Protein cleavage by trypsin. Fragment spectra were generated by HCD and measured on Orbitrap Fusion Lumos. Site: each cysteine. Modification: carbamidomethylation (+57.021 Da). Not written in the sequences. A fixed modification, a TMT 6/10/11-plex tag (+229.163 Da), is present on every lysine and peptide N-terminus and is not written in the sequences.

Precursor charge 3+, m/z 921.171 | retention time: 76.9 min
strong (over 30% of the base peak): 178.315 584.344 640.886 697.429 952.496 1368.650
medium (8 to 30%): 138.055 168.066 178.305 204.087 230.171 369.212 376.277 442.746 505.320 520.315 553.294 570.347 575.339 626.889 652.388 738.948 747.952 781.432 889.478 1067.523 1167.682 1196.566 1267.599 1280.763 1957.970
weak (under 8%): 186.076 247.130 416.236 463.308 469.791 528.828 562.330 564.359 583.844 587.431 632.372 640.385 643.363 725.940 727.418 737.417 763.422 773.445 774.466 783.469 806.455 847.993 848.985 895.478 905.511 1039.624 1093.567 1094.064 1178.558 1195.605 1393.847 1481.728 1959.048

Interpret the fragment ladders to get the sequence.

The precursor's neutral mass is 2760.491 Da, given m/z 921.171 and charge 3+.

Reading the y ions from the C-terminus, with water plus a proton (19.018) as the start:
y1 376.277: +357.259 = K(+229.16)
y2 505.320: +129.043 = E
y3 652.388: +147.068 = F
y4 781.432: +129.044 = E
y5 895.478: +114.046 = N
y6 952.496: +57.018 = G
y7 1067.523: +115.027 = D
y8 1196.566: +129.043 = E
y9 1267.599: +71.033 = A
y10 1368.650: +101.051 = T
y11 1481.728: +113.078 = L/I
MH+ exceeds the last y ion by 1279.77, corresponding to an unread stretch

b-ion ladder, read starting at the N-terminus, from a single proton (1.007):
b1 587.431: +586.424 = K(+229.16) with the terminal +229.16
b? 1039.624: +452.193 = an unread stretch
b? 1167.682: +128.058 = Q
b? 1280.763: +113.081 = L/I
b? 1393.847: +113.084 = L/I

Putting the steps together: K(452.193 Da)QLLTAEDGNEFEK. This is not a full sequence. L is written for L/I.

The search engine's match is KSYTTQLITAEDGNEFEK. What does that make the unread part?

452.193: SYTT, 452.191 by calculation
The peptide's calculated mass is 2760.479 Da.

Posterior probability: 99%
Peak annotations: tag ion at 230.171 | y1 at 376.277 | b4²⁺ at 469.791 | y2 at 505.320 | b5²⁺ at 520.315 | b6-H2O²⁺ at 575.339 | b6²⁺ at 584.344 | b1 at 587.431 | b7-NH3²⁺ at 632.372 | b7²⁺ at 640.886 | y3 at 652.388 | b8²⁺ at 697.429 | b9-H2O²⁺ at 738.948 | b9²⁺ at 747.952 | y4-H2O at 763.422 | b10-H2O²⁺ at 774.466 | y4 at 781.432 | b10²⁺ at 783.469 | b11²⁺ at 847.993 | y5 at 895.478 | b12²⁺ at 905.511 | y6 at 952.496 | b5 at 1039.624 | y7 at 1067.523 | b6 at 1167.682 | y8-H2O at 1178.558 | y8 at 1196.566 | y9 at 1267.599 | b7 at 1280.763 | y10 at 1368.650 | b8 at 1393.847 | y11 at 1481.728